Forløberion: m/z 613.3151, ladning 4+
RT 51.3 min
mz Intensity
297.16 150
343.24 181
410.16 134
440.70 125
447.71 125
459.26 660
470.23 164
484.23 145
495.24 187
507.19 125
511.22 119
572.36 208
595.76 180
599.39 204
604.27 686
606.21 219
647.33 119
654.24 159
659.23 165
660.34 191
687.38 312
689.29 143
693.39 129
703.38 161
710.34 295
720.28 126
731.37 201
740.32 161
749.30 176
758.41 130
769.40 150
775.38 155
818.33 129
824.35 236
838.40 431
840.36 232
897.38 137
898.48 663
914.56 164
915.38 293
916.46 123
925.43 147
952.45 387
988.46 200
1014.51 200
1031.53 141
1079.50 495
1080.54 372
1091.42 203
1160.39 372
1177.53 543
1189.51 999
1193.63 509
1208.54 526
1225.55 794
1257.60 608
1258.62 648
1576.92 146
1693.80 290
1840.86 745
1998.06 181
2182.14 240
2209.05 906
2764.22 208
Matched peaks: 343.24 [y3], 599.39 [y5], 1031.53 [y8], 1257.60 [y10], 2209.05 [y18], 1080.54 [b9], 1193.63 [b10], 898.48 [y7-H2O], 459.26 [b4-NH3], 572.36 [b5-NH3], 495.24 [int. PHLM[Oxidation]], 659.23 [int. PEDW[Oxidation]D]
Assignment: IKPHLM[Oxidation]SQELPEDW[Oxidation]DKQPVK (prob. 0.35)

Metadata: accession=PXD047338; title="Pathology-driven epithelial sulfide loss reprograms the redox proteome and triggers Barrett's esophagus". The biological material was derived from Homo sapiens. Sample conditions: material: esophageal biopsy. Protease used: trypsin. Measured on timsTOF Pro 2.